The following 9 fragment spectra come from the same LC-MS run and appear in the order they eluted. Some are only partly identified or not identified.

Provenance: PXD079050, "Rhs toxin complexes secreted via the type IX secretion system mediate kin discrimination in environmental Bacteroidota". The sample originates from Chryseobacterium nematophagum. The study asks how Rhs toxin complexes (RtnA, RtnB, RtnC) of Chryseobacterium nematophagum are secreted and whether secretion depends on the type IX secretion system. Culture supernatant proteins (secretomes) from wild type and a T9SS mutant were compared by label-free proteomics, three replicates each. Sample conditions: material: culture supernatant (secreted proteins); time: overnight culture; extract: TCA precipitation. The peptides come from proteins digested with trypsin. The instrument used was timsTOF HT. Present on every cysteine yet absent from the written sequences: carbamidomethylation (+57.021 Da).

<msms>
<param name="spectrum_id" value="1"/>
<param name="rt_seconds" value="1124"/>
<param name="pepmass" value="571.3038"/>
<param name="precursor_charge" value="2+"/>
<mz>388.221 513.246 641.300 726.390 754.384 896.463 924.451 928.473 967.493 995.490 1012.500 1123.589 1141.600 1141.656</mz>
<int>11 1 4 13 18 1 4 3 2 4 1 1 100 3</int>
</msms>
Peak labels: no assignments
Plausible peptides: unassigned
Measured neutral mass: 1140.593 Da

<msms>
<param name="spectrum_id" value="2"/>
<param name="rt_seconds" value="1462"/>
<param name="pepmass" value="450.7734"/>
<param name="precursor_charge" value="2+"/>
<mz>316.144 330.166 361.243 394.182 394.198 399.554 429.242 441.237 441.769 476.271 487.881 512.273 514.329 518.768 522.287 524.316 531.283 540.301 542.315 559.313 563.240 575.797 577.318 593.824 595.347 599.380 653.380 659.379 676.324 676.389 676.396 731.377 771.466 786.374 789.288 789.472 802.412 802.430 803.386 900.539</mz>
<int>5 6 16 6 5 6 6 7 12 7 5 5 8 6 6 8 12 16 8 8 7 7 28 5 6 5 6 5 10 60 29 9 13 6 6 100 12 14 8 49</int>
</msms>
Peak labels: no assignments
Plausible peptides: none found
Measured neutral mass: 899.532 Da

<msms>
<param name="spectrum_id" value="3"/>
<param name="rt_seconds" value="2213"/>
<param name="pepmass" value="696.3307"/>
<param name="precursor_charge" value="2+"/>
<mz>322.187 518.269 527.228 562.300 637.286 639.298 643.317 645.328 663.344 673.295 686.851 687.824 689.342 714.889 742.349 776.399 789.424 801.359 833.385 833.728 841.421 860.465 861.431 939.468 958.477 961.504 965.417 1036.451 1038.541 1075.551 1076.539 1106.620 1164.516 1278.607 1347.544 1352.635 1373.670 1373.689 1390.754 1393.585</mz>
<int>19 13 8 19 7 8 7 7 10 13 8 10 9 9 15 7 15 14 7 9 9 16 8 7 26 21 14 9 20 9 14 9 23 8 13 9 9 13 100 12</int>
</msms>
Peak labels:
527.228  y4
965.417  y7
1036.451  y8
1164.516  y10
639.298  y11²⁺
Plausible peptides:
1. NLGAAYQFYCGK, probability 90%
Matched intensity: 11%
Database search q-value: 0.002
Measured neutral mass: 1390.647 Da

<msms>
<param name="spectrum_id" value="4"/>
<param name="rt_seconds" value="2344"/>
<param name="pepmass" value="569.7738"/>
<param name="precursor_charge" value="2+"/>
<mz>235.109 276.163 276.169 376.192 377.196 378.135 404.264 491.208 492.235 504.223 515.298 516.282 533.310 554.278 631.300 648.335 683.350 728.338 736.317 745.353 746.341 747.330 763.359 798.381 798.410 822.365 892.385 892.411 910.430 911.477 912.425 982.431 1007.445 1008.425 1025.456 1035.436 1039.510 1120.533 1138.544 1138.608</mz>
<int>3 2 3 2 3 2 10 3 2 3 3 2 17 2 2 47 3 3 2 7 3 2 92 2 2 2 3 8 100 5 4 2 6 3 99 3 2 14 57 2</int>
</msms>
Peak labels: no assignments
Plausible peptides: no peptide assigned
Measured neutral mass: 1137.533 Da

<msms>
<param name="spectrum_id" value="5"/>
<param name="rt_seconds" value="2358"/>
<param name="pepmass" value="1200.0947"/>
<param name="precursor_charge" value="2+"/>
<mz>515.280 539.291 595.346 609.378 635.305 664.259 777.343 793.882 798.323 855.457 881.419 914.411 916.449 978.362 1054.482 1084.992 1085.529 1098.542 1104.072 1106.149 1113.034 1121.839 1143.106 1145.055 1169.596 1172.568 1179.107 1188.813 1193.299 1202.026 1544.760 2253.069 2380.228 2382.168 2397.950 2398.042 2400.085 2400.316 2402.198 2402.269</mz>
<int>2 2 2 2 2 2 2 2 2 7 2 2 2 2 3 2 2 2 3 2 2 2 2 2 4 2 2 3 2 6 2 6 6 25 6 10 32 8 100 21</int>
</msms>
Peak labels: no assignments
Plausible peptides: unidentified
Measured neutral mass: 2398.175 Da

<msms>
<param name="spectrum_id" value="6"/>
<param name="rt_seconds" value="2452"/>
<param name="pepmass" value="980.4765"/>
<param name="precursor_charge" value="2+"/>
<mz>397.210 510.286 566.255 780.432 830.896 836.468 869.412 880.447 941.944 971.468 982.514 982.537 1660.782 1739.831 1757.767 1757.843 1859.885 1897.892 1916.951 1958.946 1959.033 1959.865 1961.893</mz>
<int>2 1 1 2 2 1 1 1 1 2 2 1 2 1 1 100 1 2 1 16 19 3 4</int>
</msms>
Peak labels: no assignments
Plausible peptides: unidentified
Measured neutral mass: 1958.938 Da

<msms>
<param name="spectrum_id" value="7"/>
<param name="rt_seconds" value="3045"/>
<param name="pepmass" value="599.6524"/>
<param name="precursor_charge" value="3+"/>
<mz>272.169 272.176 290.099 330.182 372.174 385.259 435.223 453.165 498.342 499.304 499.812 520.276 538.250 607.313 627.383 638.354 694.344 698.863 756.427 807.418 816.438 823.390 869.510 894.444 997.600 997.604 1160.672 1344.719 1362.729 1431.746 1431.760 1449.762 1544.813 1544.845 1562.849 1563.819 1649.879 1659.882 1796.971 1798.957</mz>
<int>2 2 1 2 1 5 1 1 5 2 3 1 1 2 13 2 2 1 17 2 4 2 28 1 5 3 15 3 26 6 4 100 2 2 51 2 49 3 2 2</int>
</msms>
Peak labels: no assignments
Plausible peptides: none found
Measured neutral mass: 1795.935 Da

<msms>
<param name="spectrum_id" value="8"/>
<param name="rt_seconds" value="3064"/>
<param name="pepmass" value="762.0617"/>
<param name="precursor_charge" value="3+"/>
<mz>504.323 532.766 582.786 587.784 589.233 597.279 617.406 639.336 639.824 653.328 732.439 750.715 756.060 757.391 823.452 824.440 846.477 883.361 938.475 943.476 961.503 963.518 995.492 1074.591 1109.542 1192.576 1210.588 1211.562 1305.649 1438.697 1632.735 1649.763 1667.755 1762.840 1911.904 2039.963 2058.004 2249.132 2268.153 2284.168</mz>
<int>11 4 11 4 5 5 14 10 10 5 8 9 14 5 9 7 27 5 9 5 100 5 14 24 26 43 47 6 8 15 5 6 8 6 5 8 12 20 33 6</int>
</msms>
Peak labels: no assignments
Plausible peptides: no peptide assigned
Measured neutral mass: 2283.163 Da

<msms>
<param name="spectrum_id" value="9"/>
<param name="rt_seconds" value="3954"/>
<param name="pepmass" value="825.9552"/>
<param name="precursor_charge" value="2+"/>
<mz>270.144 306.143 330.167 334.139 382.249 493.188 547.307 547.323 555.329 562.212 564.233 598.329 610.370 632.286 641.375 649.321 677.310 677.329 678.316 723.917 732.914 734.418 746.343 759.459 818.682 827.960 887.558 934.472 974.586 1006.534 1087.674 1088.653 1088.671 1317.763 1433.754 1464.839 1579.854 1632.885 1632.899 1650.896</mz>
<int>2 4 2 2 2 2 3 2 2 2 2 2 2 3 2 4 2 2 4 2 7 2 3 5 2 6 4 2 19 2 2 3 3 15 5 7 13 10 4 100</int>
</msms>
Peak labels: no assignments
Plausible peptides: not identified
Measured neutral mass: 1649.896 Da